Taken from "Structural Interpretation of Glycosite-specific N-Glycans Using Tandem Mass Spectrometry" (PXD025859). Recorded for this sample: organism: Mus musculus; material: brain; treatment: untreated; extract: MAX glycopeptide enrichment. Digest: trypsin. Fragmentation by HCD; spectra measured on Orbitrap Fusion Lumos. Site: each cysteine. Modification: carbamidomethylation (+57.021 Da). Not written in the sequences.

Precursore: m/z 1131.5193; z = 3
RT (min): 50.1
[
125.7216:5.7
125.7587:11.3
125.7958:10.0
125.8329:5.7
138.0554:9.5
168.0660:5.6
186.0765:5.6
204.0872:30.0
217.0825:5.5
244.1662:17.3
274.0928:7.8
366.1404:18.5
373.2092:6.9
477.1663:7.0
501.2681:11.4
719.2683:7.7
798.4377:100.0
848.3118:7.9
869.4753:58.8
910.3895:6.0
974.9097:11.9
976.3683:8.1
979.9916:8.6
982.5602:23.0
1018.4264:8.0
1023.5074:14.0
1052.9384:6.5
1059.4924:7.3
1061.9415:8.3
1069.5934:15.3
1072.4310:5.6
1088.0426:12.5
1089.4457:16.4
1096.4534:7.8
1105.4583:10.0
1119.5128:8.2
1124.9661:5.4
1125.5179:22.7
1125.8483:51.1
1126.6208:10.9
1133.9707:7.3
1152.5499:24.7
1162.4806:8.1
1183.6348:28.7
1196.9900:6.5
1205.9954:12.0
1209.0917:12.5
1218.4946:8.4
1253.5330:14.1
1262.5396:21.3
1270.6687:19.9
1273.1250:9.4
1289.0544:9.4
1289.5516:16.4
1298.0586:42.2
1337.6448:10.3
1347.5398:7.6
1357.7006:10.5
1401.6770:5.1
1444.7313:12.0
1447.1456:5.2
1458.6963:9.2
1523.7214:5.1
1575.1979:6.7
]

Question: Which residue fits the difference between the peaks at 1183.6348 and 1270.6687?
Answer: The observed gap, 87.0339, agrees with the residue mass of serine (S), 87.0320.

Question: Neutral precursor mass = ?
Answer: The expression (m/z − 1.00728) × 3 evaluates to 3391.536 Da.

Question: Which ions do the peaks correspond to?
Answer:
- 244.1662: y2 +PK
- 373.2092: y3 +E
- 501.2681: y4 +Q
- 798.4377: y7 +PTV
- 869.4753: y8 +A
- 982.5602: y9 +L
- 1069.5934: y10 +S
- 1126.6208: y11 +G
- 1183.6348: y12 +G
- 1270.6687: y13 +S
- 1357.7006: y14 +S
- 1444.7313: y15 +S
- 979.9916: y19²⁺
- 1023.5074: y20²⁺ +S
- 1152.5499: y22²⁺ +EE
- 1209.0917: y23²⁺ +I
- 1273.1250: y24²⁺ +Q
- 1337.6448: y25²⁺ +E
- 1401.6770: y26²⁺ +Q
- 1458.6963: y27²⁺ +N
- 1059.4924: y29³⁺ +ME
- 217.0825: b2 +SE
- 477.1663: b4 +ME
- 719.2683: b6 +NQ
- 848.3118: b7 +E
- 976.3683: b8 +Q
- 1089.4457: b9 +I
- 1218.4946: b10 +E
- 1347.5398: b11 +E
- 910.3895: b15²⁺
- 974.9097: b16²⁺ +E
- 1018.4264: b17²⁺ +S
- 1061.9415: b18²⁺ +S
- 1105.4583: b19²⁺ +S
- 1133.9707: b20²⁺ +G
- 1162.4806: b21²⁺ +G
- 1205.9954: b22²⁺ +S
- 1262.5396: b23²⁺ +L
- 1298.0586: b24²⁺ +A
- 1575.1979: b29²⁺
- 1072.4310: b9-NH3
- 1052.9384: b18-H2O²⁺
- 1096.4534: b19-H2O²⁺
- 1124.9661: b20-H2O²⁺
- 1196.9900: b22-H2O²⁺
- 1253.5330: b23-H2O²⁺
- 1289.0544: b24-H2O²⁺
- 1289.5516: b24-NH3²⁺
- 1125.5179: p-H2O³⁺
- 1125.8483: p-NH3³⁺

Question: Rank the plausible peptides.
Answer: SEMENQEQIEESKEQESSSGGSLAPTVQEPK
Confidence: 99%
Competing matches: n/a